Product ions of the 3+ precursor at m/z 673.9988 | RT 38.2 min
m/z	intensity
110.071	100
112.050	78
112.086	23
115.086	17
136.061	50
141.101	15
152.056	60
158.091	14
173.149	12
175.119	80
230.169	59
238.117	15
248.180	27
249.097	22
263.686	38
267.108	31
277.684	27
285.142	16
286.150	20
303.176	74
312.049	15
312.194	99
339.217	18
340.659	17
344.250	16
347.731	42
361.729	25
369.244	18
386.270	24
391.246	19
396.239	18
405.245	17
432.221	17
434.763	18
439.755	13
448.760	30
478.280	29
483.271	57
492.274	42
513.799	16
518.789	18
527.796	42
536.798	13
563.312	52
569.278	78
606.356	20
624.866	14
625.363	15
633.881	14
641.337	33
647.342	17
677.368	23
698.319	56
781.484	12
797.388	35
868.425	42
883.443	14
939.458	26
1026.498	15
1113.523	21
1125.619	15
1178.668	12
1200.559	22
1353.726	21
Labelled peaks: 175.119 -> y1 +R, 303.176 -> y2 +Q, 432.221 -> y3 +E, 569.278 -> y4 +H, 285.142 -> y4(2+), 698.319 -> y5 +E, 797.388 -> y6 +V, 868.425 -> y7 +A, 939.458 -> y8 +A, 1026.498 -> y9 +S, 1113.523 -> y10 +S, 1200.559 -> y11 +S, 386.270 -> b1 +(tmt)-R, 277.684 -> b3(2+) +PA, 158.091 -> y1-NH3, 286.150 -> y2-NH3, 340.659 -> y5-H2O(2+), 312.194 -> b4-H3PO4(2+), 361.729 -> b5-H3PO4(2+), 405.245 -> b6-H3PO4(2+), 448.760 -> b7-H3PO4(2+), 492.274 -> b8-H3PO4(2+), 527.796 -> b9-H3PO4(2+), 1125.619 -> b10-H3PO4, 563.312 -> b10-H3PO4(2+), 1353.726 -> b12-H3PO4, 677.368 -> b12-H3PO4(2+), 641.337 -> precursor-H3PO4(3+), 249.097 -> internal EH-H2O, 267.108 -> internal EH, 110.071 -> immonium H, 112.086 -> immonium R-NH3, 230.169 -> intact tag
Candidates, best first:
  (tmt)-RPAS(ph)VSSSAAVEHEQR, 0.99
PTMs: a TMT 6/10/11-plex tag on the N-terminus and phosphorylation on S4
Formula: C77[13C]4H136N26[15N]O31P
Backbone bonds with an ion: 13 of 15
Protein: Interferon regulatory factor 2-binding protein 2 (IRF2BP2, Q7Z5L9)
Protein positions: 237-252
Measured neutral mass: 2018.975 Da

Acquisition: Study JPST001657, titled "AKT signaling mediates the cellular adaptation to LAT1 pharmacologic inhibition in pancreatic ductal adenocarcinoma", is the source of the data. This one is from Homo sapiens. The digest was prepared with trypsin. MS instrument: Q Exactive.